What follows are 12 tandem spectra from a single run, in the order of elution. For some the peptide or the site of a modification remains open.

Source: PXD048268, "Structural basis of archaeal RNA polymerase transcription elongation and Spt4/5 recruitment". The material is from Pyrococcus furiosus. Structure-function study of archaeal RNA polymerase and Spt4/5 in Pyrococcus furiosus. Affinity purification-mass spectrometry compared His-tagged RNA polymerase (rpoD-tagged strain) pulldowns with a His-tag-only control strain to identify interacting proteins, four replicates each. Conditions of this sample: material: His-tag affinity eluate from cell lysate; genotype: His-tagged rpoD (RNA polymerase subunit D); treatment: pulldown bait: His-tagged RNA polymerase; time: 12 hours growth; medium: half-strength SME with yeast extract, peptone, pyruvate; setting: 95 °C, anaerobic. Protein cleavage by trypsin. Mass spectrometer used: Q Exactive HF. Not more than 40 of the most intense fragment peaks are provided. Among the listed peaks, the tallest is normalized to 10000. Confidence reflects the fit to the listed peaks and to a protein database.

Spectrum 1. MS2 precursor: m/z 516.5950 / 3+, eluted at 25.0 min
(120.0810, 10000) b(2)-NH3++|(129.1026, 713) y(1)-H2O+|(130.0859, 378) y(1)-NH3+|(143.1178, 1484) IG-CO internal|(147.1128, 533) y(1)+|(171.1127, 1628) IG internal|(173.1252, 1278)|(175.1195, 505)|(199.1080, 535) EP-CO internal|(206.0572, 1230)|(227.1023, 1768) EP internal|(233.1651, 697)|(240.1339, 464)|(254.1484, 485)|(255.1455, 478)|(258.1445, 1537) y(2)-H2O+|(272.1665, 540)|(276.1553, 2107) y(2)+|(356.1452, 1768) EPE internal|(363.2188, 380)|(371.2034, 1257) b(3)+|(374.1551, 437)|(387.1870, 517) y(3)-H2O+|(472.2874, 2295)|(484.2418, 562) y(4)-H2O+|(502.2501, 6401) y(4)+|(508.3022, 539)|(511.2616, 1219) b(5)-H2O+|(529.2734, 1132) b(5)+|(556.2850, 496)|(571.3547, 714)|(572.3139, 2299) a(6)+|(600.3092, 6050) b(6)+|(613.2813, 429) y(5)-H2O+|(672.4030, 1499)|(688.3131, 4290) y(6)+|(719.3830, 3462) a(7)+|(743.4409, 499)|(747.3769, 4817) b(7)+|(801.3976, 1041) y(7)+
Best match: RVDGTAFIGEPEEK, high, 99%
Calculated monoisotopic mass: 1546.7627 Da; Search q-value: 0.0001; Protein match: DNA-directed RNA polymerase subunit beta (PF1564, Q8U0M3); Neutral mass: 1546.763 Da

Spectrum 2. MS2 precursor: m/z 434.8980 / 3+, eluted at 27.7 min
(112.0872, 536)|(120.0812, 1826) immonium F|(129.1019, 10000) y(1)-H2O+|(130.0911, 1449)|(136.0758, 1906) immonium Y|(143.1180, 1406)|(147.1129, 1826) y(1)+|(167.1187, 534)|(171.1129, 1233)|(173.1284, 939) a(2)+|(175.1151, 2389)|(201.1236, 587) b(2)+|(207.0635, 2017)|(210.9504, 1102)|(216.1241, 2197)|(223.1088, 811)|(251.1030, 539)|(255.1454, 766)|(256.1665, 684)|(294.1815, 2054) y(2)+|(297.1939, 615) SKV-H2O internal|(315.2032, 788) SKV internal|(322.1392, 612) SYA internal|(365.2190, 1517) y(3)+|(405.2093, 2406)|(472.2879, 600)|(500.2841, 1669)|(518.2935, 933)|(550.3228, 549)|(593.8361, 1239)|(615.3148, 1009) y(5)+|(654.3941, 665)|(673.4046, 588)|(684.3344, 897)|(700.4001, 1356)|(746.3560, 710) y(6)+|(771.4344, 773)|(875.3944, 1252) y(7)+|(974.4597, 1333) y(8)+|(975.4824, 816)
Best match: ISKVEMSYAFK, high, 99%
Calculated monoisotopic mass: 1301.6690 Da; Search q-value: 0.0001; Protein match: DNA-directed RNA polymerase subunit beta (PF1564, Q8U0M3); Neutral mass: 1301.672 Da

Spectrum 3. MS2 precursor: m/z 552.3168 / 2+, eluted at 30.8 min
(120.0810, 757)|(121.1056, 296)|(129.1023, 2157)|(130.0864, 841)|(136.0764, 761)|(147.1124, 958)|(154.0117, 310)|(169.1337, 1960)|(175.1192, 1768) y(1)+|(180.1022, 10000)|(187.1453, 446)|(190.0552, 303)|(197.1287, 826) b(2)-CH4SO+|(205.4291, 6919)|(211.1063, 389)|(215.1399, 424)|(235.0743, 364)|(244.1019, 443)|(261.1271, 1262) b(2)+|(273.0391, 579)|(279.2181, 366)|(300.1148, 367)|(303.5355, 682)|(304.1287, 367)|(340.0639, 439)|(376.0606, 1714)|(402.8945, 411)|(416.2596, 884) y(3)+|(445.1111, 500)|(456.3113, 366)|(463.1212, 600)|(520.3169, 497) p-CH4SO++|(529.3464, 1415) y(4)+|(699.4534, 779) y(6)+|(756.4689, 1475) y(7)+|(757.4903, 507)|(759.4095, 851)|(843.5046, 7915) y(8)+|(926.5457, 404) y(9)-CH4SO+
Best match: LM[Oxidation]SGGIIQIR, high, 99%
Calculated monoisotopic mass: 1102.6169 Da; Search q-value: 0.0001; Protein match: N-type ATP pyrophosphatase superfamily (PFDSM3638_00875, A0A5C0XMK9); Neutral mass: 1102.619 Da

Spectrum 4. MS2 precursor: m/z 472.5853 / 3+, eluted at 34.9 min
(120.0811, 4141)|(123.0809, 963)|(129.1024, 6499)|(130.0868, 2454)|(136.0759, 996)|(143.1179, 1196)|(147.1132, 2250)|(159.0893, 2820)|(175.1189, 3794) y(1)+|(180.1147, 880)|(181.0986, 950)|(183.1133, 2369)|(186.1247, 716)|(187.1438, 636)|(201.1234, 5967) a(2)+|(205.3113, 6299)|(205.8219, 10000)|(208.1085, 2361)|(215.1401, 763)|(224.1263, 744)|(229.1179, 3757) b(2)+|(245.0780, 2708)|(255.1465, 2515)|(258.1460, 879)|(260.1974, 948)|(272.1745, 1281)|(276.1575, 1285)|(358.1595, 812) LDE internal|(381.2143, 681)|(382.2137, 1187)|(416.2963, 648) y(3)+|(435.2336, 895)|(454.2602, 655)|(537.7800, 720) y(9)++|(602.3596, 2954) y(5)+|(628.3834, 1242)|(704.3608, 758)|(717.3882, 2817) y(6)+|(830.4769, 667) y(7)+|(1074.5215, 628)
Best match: LDLDEIDGELKR, high, 99%
Calculated monoisotopic mass: 1414.7304 Da; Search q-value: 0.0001; Protein match: UPF0273 protein PF1931 (PF1931, Q8TZQ5); Neutral mass: 1414.734 Da

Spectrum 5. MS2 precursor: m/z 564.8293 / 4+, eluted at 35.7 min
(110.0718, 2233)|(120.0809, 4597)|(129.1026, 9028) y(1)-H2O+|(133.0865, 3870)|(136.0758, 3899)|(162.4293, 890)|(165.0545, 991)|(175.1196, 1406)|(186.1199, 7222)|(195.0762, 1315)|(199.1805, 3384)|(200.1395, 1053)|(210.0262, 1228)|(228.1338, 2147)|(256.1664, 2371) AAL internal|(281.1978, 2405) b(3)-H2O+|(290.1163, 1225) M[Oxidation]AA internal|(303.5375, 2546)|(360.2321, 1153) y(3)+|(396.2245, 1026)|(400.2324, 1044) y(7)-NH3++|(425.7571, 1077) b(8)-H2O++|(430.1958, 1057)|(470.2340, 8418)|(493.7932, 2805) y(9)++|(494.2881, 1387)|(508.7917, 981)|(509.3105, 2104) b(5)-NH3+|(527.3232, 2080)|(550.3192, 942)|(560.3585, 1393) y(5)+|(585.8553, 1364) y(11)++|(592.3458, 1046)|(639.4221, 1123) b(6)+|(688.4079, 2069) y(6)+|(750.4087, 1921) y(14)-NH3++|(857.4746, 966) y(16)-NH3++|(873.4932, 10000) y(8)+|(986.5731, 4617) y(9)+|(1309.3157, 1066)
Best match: GKILNITQM[Oxidation]AALLGQQSIRGK, fairly high, 90%
Calculated monoisotopic mass: 2255.2784 Da; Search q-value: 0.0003; Neutral mass: 2255.288 Da

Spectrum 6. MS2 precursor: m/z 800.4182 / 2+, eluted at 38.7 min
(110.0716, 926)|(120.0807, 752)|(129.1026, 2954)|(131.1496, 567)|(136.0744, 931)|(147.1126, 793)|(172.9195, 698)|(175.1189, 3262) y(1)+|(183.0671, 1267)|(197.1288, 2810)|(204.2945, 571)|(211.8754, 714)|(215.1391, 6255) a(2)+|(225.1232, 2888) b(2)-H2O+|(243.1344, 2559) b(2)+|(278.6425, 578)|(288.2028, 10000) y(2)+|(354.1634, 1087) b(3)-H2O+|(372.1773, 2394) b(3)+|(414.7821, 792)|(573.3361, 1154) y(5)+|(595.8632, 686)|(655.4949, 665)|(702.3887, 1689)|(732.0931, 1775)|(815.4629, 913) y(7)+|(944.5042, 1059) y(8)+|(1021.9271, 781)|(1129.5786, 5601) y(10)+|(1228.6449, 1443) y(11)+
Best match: EIEVGQEIELGDIR, high, 99%
Calculated monoisotopic mass: 1598.8152 Da; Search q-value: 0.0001; Protein match: UPF0173 protein PF0020 (PF0020, P81414); Neutral mass: 1598.822 Da

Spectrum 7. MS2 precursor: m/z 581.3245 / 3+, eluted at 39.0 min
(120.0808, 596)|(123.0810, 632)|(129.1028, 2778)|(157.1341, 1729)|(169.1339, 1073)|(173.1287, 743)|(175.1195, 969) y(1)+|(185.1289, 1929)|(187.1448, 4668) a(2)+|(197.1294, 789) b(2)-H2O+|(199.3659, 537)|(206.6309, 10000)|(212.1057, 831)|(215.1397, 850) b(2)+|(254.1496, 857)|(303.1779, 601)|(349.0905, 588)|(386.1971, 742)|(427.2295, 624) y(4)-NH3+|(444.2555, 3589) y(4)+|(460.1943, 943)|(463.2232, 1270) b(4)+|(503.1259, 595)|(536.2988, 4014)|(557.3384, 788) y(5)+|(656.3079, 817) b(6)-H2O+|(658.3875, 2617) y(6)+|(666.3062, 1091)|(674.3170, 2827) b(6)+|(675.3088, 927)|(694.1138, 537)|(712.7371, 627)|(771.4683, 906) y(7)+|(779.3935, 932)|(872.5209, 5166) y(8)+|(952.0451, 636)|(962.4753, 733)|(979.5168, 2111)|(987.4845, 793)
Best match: TIM[Oxidation]TPNPVTITLPATR, high, 99%
Calculated monoisotopic mass: 1740.9444 Da; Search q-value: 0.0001; Protein match: CBS domain-containing protein (PFDSM3638_09190, A0A5C0XRM8); Neutral mass: 1740.952 Da

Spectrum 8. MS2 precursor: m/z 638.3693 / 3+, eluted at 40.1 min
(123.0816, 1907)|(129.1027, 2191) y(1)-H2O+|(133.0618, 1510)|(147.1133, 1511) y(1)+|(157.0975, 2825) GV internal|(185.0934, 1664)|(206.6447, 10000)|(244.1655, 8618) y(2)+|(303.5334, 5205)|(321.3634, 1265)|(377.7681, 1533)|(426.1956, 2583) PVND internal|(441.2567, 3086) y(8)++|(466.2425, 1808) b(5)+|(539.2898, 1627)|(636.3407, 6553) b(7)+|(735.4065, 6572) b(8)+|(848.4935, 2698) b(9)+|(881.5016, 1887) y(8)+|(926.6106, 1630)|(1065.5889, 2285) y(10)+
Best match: TGAHVIGVLPSPVNDIVPK, fairly high, 90%
Calculated monoisotopic mass: 1912.0782 Da; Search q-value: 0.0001; Protein match: DNA processing smf protein homolog (PF1313, Q8U1A8); Neutral mass: 1912.086 Da

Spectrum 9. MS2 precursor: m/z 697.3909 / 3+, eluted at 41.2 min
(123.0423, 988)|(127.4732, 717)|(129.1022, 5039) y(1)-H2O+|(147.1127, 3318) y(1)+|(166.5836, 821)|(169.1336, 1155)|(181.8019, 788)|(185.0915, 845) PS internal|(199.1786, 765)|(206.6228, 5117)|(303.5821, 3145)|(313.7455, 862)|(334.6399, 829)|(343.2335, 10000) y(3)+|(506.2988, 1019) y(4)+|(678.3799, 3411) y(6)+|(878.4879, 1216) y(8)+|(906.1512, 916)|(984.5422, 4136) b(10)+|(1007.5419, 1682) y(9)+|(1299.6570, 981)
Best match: KIFPSPSLGGVESLATYPVK, fairly high, 90%
Calculated monoisotopic mass: 2089.1459 Da; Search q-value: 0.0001; Protein match: Cystathionine gamma-lyase (Gamma-cystathionase) (PF1266, Q8U1E2); Neutral mass: 2089.151 Da

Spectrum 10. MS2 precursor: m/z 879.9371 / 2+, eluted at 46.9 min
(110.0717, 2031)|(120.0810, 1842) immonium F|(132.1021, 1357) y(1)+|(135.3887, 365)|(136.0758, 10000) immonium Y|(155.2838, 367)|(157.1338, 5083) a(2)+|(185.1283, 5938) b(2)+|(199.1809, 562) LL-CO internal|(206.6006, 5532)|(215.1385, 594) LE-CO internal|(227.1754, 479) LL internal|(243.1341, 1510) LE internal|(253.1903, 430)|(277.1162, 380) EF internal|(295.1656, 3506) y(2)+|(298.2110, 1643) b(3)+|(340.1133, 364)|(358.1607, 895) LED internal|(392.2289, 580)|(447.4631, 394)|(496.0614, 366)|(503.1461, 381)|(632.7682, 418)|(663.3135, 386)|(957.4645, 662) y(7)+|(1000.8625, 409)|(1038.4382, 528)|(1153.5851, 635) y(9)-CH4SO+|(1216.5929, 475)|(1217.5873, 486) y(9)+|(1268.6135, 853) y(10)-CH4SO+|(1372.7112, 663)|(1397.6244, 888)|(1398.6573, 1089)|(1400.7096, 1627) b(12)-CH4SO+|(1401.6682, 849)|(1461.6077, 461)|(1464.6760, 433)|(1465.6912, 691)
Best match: ALLEDLM[Oxidation]TREFEYI, fairly high, 90%
Calculated monoisotopic mass: 1757.8546 Da; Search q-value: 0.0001; Protein match: ASCH domain-containing protein (PF1155, Q8U1Q0); Neutral mass: 1757.860 Da

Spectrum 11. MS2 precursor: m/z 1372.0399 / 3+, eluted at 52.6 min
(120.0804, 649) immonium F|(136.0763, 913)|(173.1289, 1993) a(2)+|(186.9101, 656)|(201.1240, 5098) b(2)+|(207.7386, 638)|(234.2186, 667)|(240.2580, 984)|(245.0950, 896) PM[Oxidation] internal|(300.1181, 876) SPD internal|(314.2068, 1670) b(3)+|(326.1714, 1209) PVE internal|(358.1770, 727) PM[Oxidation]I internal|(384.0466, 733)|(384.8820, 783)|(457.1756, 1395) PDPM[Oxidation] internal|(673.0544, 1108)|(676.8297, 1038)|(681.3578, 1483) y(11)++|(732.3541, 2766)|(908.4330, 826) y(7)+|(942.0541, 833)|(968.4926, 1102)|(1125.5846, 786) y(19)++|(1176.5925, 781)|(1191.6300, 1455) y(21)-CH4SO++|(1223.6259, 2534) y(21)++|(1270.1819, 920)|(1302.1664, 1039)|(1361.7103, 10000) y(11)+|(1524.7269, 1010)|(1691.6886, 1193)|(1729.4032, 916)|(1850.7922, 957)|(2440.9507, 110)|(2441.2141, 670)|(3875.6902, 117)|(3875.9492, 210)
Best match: TVISPDPM[Oxidation]ISINEVGVPVEVAM[Oxidation]ELTVPEKVTEFNIER, low, 60%
Neutral mass: 4113.098 Da

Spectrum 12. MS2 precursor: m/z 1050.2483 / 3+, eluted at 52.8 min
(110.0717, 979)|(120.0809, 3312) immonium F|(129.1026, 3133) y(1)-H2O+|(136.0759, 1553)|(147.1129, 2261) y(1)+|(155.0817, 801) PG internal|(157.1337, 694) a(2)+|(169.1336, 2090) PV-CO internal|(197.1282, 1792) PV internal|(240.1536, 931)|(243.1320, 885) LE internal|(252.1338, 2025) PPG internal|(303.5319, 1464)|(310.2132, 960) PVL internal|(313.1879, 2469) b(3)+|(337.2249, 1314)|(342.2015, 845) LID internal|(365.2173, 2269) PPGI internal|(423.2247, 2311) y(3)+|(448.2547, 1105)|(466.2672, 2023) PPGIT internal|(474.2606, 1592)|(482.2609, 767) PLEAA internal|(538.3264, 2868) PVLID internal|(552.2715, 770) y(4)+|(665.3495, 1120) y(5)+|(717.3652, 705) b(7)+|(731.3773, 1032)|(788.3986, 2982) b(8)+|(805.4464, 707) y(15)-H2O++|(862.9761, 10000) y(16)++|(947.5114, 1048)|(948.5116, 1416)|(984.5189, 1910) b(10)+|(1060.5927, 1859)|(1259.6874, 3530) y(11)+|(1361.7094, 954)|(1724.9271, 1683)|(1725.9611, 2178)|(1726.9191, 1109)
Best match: ALQISM[Oxidation]GAPVLIDVPPGITPLEAAILEFEK, fairly high, 90%
Calculated monoisotopic mass: 3147.7141 Da; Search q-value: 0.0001; Protein match: DNA-directed RNA polymerase subunit Rpo6 (rpo6, Q8U0E8); Neutral mass: 3147.723 Da